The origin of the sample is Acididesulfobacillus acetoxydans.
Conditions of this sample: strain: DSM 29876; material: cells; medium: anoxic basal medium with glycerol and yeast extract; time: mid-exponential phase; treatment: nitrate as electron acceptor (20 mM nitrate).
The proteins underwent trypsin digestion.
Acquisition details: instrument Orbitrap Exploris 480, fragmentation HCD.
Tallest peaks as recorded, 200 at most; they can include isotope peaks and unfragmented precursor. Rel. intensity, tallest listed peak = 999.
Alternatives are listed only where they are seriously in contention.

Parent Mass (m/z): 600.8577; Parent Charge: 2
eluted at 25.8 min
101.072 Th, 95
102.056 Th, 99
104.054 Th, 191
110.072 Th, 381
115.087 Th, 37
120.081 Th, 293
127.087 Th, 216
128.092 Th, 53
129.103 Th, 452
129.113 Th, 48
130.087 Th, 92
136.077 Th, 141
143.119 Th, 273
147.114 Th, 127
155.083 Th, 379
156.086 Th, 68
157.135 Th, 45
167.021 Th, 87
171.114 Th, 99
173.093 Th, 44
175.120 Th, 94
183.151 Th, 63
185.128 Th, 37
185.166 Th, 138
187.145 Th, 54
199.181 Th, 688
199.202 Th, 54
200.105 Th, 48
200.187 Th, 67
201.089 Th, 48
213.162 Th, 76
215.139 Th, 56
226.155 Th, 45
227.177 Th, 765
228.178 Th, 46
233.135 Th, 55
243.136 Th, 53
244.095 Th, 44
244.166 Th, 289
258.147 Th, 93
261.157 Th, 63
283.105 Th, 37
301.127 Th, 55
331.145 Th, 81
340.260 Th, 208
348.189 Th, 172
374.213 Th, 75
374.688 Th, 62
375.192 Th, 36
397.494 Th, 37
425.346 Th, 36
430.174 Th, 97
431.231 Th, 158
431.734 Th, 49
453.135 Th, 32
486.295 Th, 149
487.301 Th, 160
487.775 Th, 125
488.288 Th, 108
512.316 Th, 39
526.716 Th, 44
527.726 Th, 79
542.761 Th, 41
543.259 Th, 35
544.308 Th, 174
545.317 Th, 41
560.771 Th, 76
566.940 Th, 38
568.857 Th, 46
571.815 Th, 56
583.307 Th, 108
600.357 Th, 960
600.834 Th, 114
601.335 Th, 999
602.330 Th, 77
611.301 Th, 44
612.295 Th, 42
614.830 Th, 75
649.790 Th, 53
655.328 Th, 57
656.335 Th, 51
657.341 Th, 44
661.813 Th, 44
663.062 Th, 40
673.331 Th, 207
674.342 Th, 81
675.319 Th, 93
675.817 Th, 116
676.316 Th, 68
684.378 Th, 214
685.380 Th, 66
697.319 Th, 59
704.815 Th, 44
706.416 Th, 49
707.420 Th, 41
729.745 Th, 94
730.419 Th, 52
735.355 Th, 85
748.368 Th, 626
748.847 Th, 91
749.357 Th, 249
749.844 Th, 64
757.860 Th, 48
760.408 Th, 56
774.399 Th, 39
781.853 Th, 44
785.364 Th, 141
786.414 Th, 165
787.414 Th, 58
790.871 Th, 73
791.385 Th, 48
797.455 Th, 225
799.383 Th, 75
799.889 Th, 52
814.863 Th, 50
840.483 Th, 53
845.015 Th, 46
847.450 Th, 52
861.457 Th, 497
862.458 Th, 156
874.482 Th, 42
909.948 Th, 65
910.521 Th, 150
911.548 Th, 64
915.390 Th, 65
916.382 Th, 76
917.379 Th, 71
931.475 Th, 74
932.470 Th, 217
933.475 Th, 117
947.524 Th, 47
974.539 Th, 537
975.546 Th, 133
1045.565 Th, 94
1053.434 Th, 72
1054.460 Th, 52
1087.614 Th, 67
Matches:
#1 ILLLM(+15.99)GPVSGGK (prob. 0.99)
Modifications: oxidation on M5
Calculated monoisotopic mass: 1199.6948 Da
Precursor error: +5.0 ppm
Share of listed intensity explained: 34%
Cleavages seen: 8 of 11
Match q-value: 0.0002
Source protein: PrkA serine protein kinase C-terminal domain (DEACI_1900, A0A8S0XBH5)
Position in protein: 97-108
Precursor neutral mass: 1199.701 Da
Fragment annotation:
147.114  y1
261.157  y3
348.189  y4
544.308  y6
748.368  y8
374.688  y8^2+
861.457  y9
431.231  y9^2+
974.539  y10
487.775  y10^2+
1087.614  y11
227.177  b2
340.260  b3
129.103  y1-H2O
130.087  y1-NH3
797.455  y9-CH4SO
199.181  a2
568.857  parent-CH4SO^2+
374.213  int(LLM(+15.99))
104.054  imm(M)
200.187  a2 isotope
228.178  b2 isotope
375.192  y8^2+ isotope
431.734  y9^2+ isotope
545.317  y6 isotope
862.458  y9 isotope
975.546  y10 isotope